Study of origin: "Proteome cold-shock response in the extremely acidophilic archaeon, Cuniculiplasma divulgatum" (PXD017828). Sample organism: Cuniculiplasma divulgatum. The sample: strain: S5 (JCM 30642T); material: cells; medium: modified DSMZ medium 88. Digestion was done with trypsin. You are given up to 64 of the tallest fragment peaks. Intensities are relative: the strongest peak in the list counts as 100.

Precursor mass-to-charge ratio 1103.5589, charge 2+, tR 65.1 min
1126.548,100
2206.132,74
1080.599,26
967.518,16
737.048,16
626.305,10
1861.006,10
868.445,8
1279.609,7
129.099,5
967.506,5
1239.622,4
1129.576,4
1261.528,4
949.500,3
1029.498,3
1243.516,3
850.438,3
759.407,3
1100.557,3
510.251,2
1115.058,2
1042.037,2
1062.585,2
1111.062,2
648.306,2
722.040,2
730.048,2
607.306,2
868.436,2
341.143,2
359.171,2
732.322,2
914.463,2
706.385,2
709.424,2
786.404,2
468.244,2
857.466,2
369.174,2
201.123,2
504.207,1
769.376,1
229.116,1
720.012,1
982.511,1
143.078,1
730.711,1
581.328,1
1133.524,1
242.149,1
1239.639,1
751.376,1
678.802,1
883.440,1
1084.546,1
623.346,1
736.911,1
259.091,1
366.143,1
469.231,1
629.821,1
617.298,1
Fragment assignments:
510.25 → y4
623.35 → y5 +I
786.40 → y6 +Y
914.46 → y7 +Q
1029.50 → y8 +D
1126.55 → y9 +P
1239.62 → y10 +I
259.09 → b2 +EE
769.38 → b7
868.45 → b8 +V
967.51 → b9 +V
1080.60 → b10 +I
751.38 → b7-H2O
850.44 → b8-H2O
949.50 → b9-H2O
1062.59 → b10-H2O
2206.13 → precursor
468.24 → int. PGDVV
504.21 → int. PDQY
581.33 → int. PGDVVI
617.30 → int. PDQYI
732.32 → int. PDQYID
First choice: EELKPGDVVIPDQYIDFTK [probable, 90%]
Modified residues: none | Mass error: -7.8 ppm | Explained intensity: 67% | Bonds covered: 10 of 18 | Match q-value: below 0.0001 | Source protein: S-methyl-5'-thioadenosine phosphorylase (mtnP, A0A1N5T2Q4) | Protein positions: 88-106 | Neutral mass: 2205.103 Da | Residues the ladder does not order: L3-D7, D16-K19